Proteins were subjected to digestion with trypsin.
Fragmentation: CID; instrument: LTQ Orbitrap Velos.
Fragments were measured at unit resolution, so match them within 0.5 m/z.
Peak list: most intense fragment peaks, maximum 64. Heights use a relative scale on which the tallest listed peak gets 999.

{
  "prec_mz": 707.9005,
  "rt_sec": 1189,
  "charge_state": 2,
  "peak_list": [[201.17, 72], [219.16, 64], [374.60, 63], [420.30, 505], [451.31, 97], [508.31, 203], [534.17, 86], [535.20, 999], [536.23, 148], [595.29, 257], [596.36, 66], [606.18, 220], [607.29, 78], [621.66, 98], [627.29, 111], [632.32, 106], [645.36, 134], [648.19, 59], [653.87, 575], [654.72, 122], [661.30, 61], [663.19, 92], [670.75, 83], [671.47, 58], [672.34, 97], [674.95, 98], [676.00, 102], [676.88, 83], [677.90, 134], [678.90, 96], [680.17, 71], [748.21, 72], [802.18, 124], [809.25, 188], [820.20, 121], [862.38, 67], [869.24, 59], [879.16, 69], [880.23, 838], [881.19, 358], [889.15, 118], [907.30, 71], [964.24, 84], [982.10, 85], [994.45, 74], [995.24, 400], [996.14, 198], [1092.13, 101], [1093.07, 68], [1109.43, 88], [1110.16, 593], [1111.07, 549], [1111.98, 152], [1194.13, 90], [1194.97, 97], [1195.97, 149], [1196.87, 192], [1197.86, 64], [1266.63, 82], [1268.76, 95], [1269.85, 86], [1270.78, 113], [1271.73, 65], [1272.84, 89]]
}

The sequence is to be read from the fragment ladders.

Precursor m/z = 707.9005, charge = 2+, neutral mass = 1413.786 Da.

Reading the y ions from the C-terminus, with water plus a proton (19.018) as the start:
y1 451.31: +432.29 = K(+304.21)
y2 508.31: +57.00 = G
y3 595.29: +86.98 = S
y5 809.25: +213.96 = maybe D + V, or L/I + T; order not shown
y6 880.23: +70.98 = A
y7 995.24: +115.01 = D
From the last y ion up to MH+: 419.55 = D with the terminal +304.21

In the b series, reading runs from the N-terminus and begins at a proton (1.007):
b1 420.30: +419.29 = D with the terminal +304.21
b2 535.20: +114.90 = D
b3 606.18: +70.98 = A
b5 820.20: +214.02 = maybe D + V, or L/I + T; order not shown
b6 907.30: +87.10 = S
b7 964.24: +56.94 = G
Last b -> MH+ - H2O (whole peptide): 432.54 = K(+304.21)

These singly charged ions give only part of the sequence: (itraq8)-DDA{214.02}SGK(itraq8).

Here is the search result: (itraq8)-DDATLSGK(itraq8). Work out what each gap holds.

TL accounts for the 214.02 gap (calc. 214.132).
Peptide mass: 1413.792 Da (calculated).

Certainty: almost certain, 99%
Fragment annotation: 451.31 y1, 508.31 y2, 595.29 y3, 809.25 y5, 880.23 y6, 995.24 y7, 420.30 b1, 535.20 b2, 606.18 b3, 820.20 b5, 907.30 b6, 964.24 b7, 862.38 y6-H2O, 802.18 b5-H2O, 536.23 b2 M+1, 596.36 y3 M+1, 607.29 b3 M+1, 881.19 y6 M+1, 996.14 y7 M+1